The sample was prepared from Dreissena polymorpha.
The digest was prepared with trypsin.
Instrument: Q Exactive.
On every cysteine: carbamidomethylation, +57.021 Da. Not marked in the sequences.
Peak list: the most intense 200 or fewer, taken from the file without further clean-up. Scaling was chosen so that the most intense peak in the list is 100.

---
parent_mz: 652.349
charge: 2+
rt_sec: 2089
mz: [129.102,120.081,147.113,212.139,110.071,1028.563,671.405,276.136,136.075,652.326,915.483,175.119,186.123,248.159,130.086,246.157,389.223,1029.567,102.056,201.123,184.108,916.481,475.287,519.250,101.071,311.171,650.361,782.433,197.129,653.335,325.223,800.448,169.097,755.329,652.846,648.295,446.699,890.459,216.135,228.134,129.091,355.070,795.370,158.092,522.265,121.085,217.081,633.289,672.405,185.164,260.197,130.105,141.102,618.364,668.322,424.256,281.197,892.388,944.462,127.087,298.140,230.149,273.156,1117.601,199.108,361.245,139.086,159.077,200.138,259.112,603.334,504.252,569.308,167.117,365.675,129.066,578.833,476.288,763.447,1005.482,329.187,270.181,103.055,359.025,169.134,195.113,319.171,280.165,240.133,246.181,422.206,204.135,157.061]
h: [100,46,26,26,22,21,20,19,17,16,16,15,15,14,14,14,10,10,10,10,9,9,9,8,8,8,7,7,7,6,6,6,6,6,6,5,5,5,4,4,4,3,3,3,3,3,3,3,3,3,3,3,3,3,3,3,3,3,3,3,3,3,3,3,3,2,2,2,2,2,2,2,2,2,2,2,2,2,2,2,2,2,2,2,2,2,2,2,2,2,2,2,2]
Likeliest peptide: M[Oxidation]KLDEPVNLTK
P(correct): 99%
Elemental formula: C56H98N14O19S | Calculated monoisotopic mass: 1302.6853 Da | Cleavages seen: 10 of 10 | Source protein: Glycerol-3-phosphate dehydrogenase (DPMN_189351, A0A9D4DUQ8) | Protein's organism: Dreissena polymorpha | Neutral mass: 1302.683 Da | Order taken from the database: none
Ions assigned: 102.056 Imm-E, 129.102 y(1)-H2O, 130.086 y(1)-NH3, 130.105 y(1)-H2O M+1, 147.113 y(1), 212.139 b(2)-CH4SO, 230.149 y(2)-H2O, 248.159 y(2), 259.112 b(2)-NH3, 276.136 b(2), 311.171 PVN internal, 325.223 b(3)-CH4SO, 361.245 y(3), 365.675 b(6)++, 389.223 b(3), 424.256 PVNL internal, 475.287 y(4), 476.288 y(4) M+1, 504.252 b(4), 578.833 y(10)++, 633.289 b(5), 671.405 y(6), 672.405 y(6) M+1, 782.433 y(7)-H2O, 800.448 y(7), 915.483 y(8), 916.481 y(8) M+1, 1028.563 y(9), 1029.567 y(9) M+1